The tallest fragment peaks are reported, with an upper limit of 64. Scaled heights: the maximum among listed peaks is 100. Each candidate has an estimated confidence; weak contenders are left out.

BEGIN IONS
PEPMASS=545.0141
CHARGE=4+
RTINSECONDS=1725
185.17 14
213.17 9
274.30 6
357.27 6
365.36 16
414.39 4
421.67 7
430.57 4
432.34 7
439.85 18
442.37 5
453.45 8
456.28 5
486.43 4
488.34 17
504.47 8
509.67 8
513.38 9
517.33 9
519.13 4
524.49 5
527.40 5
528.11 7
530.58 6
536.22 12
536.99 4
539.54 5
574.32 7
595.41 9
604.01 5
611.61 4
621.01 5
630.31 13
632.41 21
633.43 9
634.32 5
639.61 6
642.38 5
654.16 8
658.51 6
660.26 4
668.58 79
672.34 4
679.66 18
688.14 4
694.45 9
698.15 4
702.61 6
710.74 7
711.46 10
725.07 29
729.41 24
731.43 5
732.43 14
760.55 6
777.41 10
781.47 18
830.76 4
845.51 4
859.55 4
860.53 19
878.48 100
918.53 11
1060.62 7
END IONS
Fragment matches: y2 at 274.30 | y6^2 at 365.36 | b4-H2O at 456.28 | b5-H2O at 513.38 | y4 at 517.33 | b10^2 at 604.01 | y5 at 632.41 | y5 13C at 633.43 | b6-NH3 at 642.38 | b11^2 or b17^3 at 668.58 | y6-H2O at 711.46 | b12^2 at 725.07 | y6 at 729.41
Candidate peptides:
1) RYPGGQEDRFEIPDQDVR, probability 90%
PTMs: none
Chemical formula: C93H141N29O32
Theoretical neutral mass: 2176.0297 Da
Mass error: -1.1 ppm
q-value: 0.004
Order not shown by the fragments: R1-F10, E11-I12, Q15-D16, V17-R18

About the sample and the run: Sample details: run type: fraction series; organism: Candidatus Nanohaloarchaeum antarcticus with Halorubrum lacusprofundi (enrichment co-culture); material: cells (whole cell protein extract); extract: SDS-PAGE gel slice, in-gel trypsin digest; fraction: gel slice 52-95 kDa. Peptides were produced with trypsin as the protease. What were the spectra measured on? Orbitrap Fusion Lumos. MS2 resolution: low (0.5 m/z tolerance).